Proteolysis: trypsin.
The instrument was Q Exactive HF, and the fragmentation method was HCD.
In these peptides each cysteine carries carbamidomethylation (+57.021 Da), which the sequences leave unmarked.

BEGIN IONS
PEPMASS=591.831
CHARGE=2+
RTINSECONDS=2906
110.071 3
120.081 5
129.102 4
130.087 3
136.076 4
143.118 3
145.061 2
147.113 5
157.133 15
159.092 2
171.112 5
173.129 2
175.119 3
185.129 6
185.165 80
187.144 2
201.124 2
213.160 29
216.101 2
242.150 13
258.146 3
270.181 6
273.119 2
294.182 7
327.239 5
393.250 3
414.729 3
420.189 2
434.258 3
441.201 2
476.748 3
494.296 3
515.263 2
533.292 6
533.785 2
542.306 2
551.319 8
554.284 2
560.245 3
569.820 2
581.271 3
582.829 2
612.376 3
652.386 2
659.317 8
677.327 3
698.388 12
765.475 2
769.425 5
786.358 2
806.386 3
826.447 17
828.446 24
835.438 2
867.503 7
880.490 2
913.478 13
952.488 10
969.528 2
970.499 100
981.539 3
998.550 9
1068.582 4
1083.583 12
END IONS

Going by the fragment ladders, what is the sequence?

Precursor neutral mass is 1181.647 Da (m/z 591.831, charge state 2+).

The y series is read from the C-terminus and starts from water plus a proton (19.018):
y1 147.113: +128.095 = K
y2 294.182: +147.069 = F
y3 393.250: +99.068 = V
y4 494.296: +101.046 = T
y5 551.319: +57.023 = G
y6 698.388: +147.069 = F
y7 769.425: +71.037 = A
y8 826.447: +57.022 = G
y9 913.478: +87.031 = S
y10 970.499: +57.021 = G
y11 1083.583: +113.084 = L/I
From the final y ion to the full peptide (MH+): 99.07 = V

b ions read from the N-terminal end; the starting point is a proton (1.007):
b2 213.160: +212.153 = a gap that fits L/I + V (order open)
b3 270.181: +57.021 = G

The matching sequence is VLGSGAFGTVFK, which has a calculated mass of 1181.644 Da. These steps cannot tell L from I.

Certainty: 0.99
Peak labels: y10 (970.499) | a2 (185.165) | b2 (213.160) | y8 (826.447) | y9 (913.478) | y11 (1083.583) | y6 (698.388) | y10-18 (952.488) | y5 (551.319) | y2 (294.182) | y11-18^2+ (533.292) | b3 (270.181) | y1 (147.113) | y7 (769.425) | LG internal (171.112) | imm(F) (120.081) | y1-18 (129.102) | y3 (393.250) | LG-28 internal (143.118) | y10-18^2+ (476.748) | LGS internal (258.146) | y1-17 (130.087) | y4 (494.296) | TV internal (201.124) | TV-28 internal (173.129) | GS internal (145.061) | parent-18^2+ (582.829) | y11-17^2+ (533.785) | GSGA internal (273.119)